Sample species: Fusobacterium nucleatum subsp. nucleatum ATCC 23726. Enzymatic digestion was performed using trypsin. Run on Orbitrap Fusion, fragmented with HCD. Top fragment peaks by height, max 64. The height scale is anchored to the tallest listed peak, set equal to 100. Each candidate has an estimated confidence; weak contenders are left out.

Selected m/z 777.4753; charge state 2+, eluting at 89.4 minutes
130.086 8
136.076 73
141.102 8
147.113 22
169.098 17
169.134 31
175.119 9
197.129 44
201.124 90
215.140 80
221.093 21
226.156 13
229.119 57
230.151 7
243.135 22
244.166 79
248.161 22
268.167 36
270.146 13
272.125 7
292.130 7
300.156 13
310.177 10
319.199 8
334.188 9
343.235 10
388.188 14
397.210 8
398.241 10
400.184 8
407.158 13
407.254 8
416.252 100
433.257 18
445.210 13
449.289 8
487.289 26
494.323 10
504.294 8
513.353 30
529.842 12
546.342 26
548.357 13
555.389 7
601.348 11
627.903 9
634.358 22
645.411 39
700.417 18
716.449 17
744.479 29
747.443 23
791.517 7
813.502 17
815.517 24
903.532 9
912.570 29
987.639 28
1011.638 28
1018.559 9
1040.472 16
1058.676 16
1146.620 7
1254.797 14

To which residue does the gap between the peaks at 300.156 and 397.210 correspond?
A residue mass of 97.053, that of proline (P), matches the observed gap of 97.054.

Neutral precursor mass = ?
Applying (m/z − 1.00728) × 2 yields 1552.936 Da.

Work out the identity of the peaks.
147.11 y1, 244.17 y2, 343.24 y3, 555.39 y5, 791.52 y7, 987.64 y9, 494.32 y9++, 1058.68 y10, 529.84 y10++, 1254.80 y12, 627.90 y12++, 229.12 b2, 300.16 b3, 397.21 b4, 130.09 y1-NH3, 226.16 y2-H2O, 201.12 a2, 268.17 int APV, 334.19 int PVH, 433.26 int PVHV, 449.29 int VHVL, 546.34 int PVHVL, 601.35 int PVAPVH, 645.41 int PVHVLV

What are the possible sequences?
1. DIAPVAPVHVLVVPK (near certain)

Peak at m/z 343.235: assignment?
The ion y3 accounts for m/z 343.235: the last 3 residues (VPK), charge 1+.

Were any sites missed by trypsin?
It has none.

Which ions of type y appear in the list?
y1, y2, y3, y5, y7, y9, y10 and y12.

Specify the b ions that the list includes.
b2, b3 and b4.